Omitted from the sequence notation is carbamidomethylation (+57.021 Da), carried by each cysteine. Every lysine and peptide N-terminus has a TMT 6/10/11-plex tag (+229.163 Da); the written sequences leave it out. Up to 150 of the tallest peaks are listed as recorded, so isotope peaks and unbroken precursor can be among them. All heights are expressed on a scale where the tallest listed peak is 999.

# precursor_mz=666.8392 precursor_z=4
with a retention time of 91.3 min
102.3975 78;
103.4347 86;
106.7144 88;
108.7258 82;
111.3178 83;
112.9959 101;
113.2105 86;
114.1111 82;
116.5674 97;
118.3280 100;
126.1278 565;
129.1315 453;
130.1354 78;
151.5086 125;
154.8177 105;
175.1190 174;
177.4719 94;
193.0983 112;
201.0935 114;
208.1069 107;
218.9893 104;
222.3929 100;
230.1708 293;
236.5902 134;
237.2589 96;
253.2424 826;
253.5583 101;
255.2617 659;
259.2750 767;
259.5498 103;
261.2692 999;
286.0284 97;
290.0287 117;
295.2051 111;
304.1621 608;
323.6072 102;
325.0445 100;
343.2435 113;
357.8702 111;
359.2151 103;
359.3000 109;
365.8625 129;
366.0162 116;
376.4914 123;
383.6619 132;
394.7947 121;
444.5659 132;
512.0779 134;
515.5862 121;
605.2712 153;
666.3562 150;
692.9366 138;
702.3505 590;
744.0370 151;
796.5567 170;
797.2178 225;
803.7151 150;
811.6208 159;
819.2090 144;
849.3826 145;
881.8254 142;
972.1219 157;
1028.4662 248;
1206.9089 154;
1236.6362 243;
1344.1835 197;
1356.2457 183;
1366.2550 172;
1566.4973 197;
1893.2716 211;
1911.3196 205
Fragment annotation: 175.1190 is y1, 304.1621 is y2, 605.2712 is y4, 359.2151 is b1, 702.3505 is b4, 1028.4662 is b7, 201.0935 is y3-H2O^2+, 230.1708 is cleaved tag, 126.1278 is tag reporter, 129.1315 is tag reporter, 130.1354 is tag reporter
Possible sequences:
- EIDDPNDKKSDDWDER: 90%
Modified residues: only the fixed ones
Formula: C105[13C]12H181N26[15N]3O41
Monoisotopic mass: 2663.3283 Da
Error: -0.2 ppm
Intensity explained: 24%
Bonds covered: 6 of 15
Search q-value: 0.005
Protein: Calnexin (MGAL_10B072032, A0A8B6F1Q0)
Protein's organism: Mytilus galloprovincialis
Measured neutral mass: 2663.328 Da

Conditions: Source species: Mytilus galloprovincialis. The digesting enzyme was trypsin. Analysis was carried out on LTQ Orbitrap Elite.